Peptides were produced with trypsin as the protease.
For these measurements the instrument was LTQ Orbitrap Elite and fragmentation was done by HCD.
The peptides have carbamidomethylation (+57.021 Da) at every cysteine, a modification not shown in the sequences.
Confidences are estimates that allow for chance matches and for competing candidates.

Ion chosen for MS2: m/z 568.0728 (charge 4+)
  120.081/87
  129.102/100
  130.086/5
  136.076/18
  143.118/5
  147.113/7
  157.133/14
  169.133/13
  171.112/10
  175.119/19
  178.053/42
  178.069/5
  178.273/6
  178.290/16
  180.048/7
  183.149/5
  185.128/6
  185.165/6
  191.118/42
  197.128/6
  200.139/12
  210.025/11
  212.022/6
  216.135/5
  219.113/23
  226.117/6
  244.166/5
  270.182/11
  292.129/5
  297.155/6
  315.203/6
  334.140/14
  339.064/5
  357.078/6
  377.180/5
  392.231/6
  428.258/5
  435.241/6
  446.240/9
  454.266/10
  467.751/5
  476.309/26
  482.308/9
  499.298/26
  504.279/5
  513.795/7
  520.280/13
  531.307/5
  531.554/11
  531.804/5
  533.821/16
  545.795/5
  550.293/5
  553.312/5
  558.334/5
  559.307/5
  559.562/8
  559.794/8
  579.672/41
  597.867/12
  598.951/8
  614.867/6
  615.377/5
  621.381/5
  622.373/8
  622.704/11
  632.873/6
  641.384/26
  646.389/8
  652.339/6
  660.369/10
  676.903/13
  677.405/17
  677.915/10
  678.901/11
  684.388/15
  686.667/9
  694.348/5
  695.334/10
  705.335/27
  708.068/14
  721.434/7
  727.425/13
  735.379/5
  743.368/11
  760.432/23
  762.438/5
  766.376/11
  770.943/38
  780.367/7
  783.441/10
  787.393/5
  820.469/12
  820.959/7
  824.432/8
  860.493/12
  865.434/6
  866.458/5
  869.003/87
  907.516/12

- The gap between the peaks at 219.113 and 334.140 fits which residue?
  Taking the difference yields 115.027, in agreement with aspartate (D), residue mass 115.027.

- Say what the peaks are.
  175.119 y1 +R | 482.308 y4 +PPI | 476.309 y8²⁺ | 533.821 y9²⁺ +D | 597.867 y10²⁺ +K | 641.384 y11²⁺ +S | 676.903 y12²⁺ +A | 727.425 y13²⁺ +T | 770.943 y14²⁺ +S | 820.469 y15²⁺ +V | 869.003 y16²⁺ +P | 579.672 y16³⁺ | 622.373 y17³⁺ +K | 684.388 y19³⁺ +DA | 708.068 y20³⁺ +A | 531.307 y20⁴⁺ | 219.113 b2 +FA | 334.140 b3 +D | 621.381 y5-NH3 | 632.873 y11-NH3²⁺ | 860.493 y16-NH3²⁺ | 191.118 a2 | 169.133 PV-CO internal | 197.128 PV internal | 200.139 AK internal | 216.135 SK internal | 120.081 immonium F | 531.554 y20⁴⁺+i | 531.804 y20⁴⁺+2i | 622.704 y17³⁺+i | 677.405 y12²⁺+i

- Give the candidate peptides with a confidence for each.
  FADAKPVSTASKDTLVRPPIR
How sure: 99%